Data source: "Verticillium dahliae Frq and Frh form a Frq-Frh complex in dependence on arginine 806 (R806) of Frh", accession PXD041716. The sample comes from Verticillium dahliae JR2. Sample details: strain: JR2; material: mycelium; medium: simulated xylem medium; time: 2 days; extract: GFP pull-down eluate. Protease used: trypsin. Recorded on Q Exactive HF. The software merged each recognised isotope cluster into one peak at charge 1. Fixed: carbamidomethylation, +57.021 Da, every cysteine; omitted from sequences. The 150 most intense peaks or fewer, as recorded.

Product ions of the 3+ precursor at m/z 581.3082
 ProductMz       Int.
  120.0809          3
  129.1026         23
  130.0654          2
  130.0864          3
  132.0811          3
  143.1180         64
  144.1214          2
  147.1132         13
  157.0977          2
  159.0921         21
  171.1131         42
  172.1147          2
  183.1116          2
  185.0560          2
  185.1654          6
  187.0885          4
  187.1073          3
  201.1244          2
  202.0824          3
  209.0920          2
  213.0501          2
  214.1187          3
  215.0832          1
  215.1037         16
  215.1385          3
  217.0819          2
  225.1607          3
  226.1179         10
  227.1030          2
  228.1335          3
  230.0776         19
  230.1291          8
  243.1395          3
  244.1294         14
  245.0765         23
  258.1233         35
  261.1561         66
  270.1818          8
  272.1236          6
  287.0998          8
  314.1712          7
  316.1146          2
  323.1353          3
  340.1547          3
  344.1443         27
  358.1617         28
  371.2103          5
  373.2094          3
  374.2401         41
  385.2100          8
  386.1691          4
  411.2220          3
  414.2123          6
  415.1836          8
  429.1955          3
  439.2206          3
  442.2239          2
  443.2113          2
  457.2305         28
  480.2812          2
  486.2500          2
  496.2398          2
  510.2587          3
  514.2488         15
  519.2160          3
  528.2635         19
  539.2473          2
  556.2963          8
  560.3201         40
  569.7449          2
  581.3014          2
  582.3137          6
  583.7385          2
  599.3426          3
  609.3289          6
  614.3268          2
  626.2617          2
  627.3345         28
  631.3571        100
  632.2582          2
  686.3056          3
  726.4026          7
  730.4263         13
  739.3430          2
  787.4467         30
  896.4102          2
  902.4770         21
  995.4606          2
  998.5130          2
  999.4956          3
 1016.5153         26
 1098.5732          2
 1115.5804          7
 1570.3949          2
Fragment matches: 129.1026 is y1-H2O; 130.0864 is y1-NH3; 143.1180 is a2; 144.1214 is a2 13C; 147.1132 is y1; 157.0977 is int GV; 159.0921 is imm. W; 171.1131 is b2; 172.1147 is b2 13C; 187.1073 is int VD-CO; 202.0824 is int ND-CO; 214.1187 is int VN; 215.1037 is int VD; 217.0819 is int DE-CO; 228.1335 is int IN; 230.0776 is int ND; 230.1291 is int AW-CO; 244.1294 is y2-NH3; 245.0765 is int DE; 258.1233 is int AW; 261.1561 is y2; 270.1818 is b3; 272.1236 is int DGV; 287.0998 is int NDG; 314.1712 is int VVD; 344.1443 is int VDE; 358.1617 is int DEL; 371.2103 is int AWI; 374.2401 is y3; 385.2100 is b4; 386.1691 is int VNDG; 414.2123 is int WIN; 443.2113 is int VVDE; 457.2305 is int VDEL; 496.2398 is b5-H2O; 514.2488 is b5; 560.3201 is y4; 599.3426 is a6; 609.3289 is b6-H2O; 614.3268 is y5-NH3; 627.3345 is b6; 631.3571 is y5; 726.4026 is b7; 730.4263 is y6; 787.4467 is y7; 902.4770 is y8; 995.4606 is b10-NH3; 998.5130 is y9-H2O; 999.4956 is y9-NH3; 1016.5153 is y9; 1115.5804 is y10
Plausible peptides:
* AVVDELVNDGVAWINK, 99%
Modified residues: none | Chemical formula: C78H124N20O25 | Calculated mass: 1740.9046 Da | Matched intensity: 85% | Bond coverage: 14 of 15 | Observed mass: 1740.903 Da | Order not shown by the fragments: A1-V2